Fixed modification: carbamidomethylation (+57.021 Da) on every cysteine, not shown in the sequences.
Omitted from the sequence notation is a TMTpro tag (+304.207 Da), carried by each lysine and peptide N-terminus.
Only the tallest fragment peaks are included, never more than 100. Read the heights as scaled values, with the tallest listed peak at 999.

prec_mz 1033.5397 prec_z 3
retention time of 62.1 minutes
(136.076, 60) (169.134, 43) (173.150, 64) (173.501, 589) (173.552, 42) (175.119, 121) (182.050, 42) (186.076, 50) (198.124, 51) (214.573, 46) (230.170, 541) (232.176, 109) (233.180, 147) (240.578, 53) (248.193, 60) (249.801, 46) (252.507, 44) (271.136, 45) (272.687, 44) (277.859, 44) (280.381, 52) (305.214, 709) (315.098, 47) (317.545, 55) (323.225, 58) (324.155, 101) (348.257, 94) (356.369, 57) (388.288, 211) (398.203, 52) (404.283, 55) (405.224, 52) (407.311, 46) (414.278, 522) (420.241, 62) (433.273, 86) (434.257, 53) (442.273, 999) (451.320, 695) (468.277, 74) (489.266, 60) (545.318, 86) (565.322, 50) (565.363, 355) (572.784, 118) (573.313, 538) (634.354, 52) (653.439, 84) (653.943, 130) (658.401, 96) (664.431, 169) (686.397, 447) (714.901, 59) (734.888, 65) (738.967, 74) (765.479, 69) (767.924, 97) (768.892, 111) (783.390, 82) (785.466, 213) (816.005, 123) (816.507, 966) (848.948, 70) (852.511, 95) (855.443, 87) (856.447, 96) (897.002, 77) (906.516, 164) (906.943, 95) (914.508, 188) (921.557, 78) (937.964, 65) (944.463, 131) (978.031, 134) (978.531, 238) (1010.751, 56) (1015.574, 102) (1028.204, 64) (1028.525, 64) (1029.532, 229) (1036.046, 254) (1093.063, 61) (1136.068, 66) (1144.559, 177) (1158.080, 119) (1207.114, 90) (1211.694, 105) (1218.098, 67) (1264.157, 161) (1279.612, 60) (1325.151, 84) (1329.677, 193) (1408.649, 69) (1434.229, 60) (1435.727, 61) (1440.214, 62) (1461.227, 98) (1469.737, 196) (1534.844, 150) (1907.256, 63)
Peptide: HMLVEDDYTRPPEPVYSTVNK
Estimated confidence: 0.99
Modifications: only the fixed ones; Chemical formula: C126[13C]14H218N30[15N]4O42S; Calculated mass: 3097.6040 Da; Intensity explained: 48%; Bond coverage: 15 of 20; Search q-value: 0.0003; Source protein: Disks large homolog 2 (Dlg2, Q63622); Protein's organism: Rattus norvegicus; Measured neutral mass: 3097.597 Da; Residues the ladder does not order: Y8-R10, P11-E13, P14-V15
Fragment assignments:
m/z 136.076: Y immonium
m/z 305.214: tag ion
m/z 324.155: internal PPE
m/z 414.278: a1
m/z 442.273: b1
m/z 451.320: y1
m/z 545.318: a2
m/z 565.363: y2
m/z 572.784: b7^2+
m/z 573.313: b2
m/z 658.401: a3
m/z 664.431: y3
m/z 686.397: b3
m/z 765.479: y4
m/z 767.924: y11^2+
m/z 785.466: b4
m/z 852.511: y5
m/z 914.508: b5
m/z 944.463: b13^2+
m/z 978.031: y14^2+
m/z 978.531: y14^2+ isotope
m/z 1015.574: y6
m/z 1029.532: b6
m/z 1093.063: y16^2+
m/z 1144.559: b7
m/z 1207.114: y18^2+
m/z 1211.694: y8
m/z 1218.098: b18^2+
m/z 1534.844: y11

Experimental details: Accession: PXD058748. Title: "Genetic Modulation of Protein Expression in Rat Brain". The sample material stems from Rattus norvegicus. The sample: material: whole brain. The protein sample was treated with trypsin for digestion. The instrument was Orbitrap Fusion, and the fragmentation method was HCD.